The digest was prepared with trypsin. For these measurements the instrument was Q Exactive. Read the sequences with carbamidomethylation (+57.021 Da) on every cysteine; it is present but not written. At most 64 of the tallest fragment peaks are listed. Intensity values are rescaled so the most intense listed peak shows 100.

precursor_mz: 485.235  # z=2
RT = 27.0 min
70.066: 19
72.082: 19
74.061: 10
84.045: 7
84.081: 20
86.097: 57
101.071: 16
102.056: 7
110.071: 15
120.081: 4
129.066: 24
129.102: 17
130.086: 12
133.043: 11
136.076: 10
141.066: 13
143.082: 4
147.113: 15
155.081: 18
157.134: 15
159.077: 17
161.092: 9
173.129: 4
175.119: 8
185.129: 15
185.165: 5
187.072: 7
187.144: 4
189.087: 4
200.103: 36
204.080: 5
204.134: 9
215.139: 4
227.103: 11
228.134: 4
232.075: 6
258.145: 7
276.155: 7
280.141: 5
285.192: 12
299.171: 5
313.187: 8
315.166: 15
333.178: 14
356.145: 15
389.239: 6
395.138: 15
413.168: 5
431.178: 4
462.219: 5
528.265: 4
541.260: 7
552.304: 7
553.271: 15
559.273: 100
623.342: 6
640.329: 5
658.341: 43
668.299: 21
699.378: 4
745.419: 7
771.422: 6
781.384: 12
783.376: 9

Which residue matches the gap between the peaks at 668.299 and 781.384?
The gap is 113.085, which matches leucine or isoleucine (L/I), residue mass 113.084.

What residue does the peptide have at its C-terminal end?
Arginine [R].

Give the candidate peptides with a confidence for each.
#1 TSLDTNYR, 99%

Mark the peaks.
175.12 (y1), 553.27 (y4), 668.30 (y5), 781.38 (y6), 189.09 (b2), 74.06 (a1), 161.09 (a2), 86.10 (imm L/I), 136.08 (imm Y)
Looks chimeric with: GAAIVPEEGK (2+), giving 129.07 (b2), 147.11 (y1), 200.10 (b3), 204.13 (y2), 313.19 (b4), 333.18 (y3), 462.22 (y4), 559.27 (y5), 658.34 (y6), 771.42 (y7)